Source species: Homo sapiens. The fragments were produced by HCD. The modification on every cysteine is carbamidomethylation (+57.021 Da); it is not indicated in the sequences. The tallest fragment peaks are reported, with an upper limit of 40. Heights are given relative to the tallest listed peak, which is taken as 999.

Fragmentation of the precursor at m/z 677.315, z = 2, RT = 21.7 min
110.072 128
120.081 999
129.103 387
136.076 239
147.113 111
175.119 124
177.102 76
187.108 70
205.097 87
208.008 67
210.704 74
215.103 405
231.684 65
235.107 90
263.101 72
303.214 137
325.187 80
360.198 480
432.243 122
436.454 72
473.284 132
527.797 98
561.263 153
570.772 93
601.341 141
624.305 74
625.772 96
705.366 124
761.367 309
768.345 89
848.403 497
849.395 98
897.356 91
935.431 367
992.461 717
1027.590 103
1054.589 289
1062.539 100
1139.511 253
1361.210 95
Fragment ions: immonium F = 120.081; y9 = 992.461; y7 = 848.403; y3 = 360.198; b2 = 215.103; y8 = 935.431; y6 = 761.367; y10 = 1139.511; y10-H2O(2+) = 561.263; y5 = 601.341; y4 = 473.284; y1 = 175.119; int DF-CO = 235.107; int FG = 205.097; int FG-CO = 177.102; int DF = 263.101; a2 = 187.108
Rank 1: VDFGSSCQLGQR
Confidence in the match: near certain, 99%
Elemental formula: C55H88N18O20S
Theoretical neutral mass: 1352.6143 Da
Intensity explained: 64%
Neutral mass: 1352.615 Da
Order not fixed by the main ion series: V1-D2, G10-Q11